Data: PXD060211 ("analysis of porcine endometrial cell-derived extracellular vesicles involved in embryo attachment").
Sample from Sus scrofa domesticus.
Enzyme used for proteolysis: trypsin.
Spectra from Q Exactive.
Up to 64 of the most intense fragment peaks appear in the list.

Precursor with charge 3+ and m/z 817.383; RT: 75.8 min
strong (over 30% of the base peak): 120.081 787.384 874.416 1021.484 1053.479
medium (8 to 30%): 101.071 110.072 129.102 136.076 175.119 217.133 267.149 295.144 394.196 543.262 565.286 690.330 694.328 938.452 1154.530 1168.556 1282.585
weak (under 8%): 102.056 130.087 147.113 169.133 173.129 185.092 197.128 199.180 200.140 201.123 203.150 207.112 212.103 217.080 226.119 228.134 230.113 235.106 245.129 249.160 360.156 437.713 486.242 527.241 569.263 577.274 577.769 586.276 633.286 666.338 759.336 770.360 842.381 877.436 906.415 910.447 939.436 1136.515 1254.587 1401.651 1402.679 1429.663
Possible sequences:
#1 FFNREPFDTQFFSPFGSSHR (confident)
Modifications: none
Elemental formula: C115H152N30O31
Cleavages seen: 14 of 19
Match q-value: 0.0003
Neutral mass: 2449.127 Da
Fragment annotation: Imm-Q 101.071 | Imm-E 102.056 | Imm-H 110.072 | Imm-F 120.081 | y1 175.119 | int SP 185.092 | int FS-CO 207.112 | int TQ-H2O 212.103 | int DT 217.080 | int PF-CO 217.133 | int TQ 230.113 | int FS 235.106 | int PF 245.129 | a2 267.149 | b2 295.144 | int PFD 360.156 | y7++ 394.196 | y8++ 437.713 | y4 486.242 | b8++ 527.241 | y5 543.262 | b4 565.286 | b9++ 577.769 | b10-NH3++ 633.286 | a5 666.338 | y6 690.330 | b5 694.328 | y7-NH3 770.360 | y7 787.384 | y8 874.416 | b7 938.452 | y9 1021.484 | b8 1053.479 | b9-H2O 1136.515 | b9 1154.530 | y10 1168.556 | a10 1254.587 | b10 1282.585 | a11 1401.651 | b11 1429.663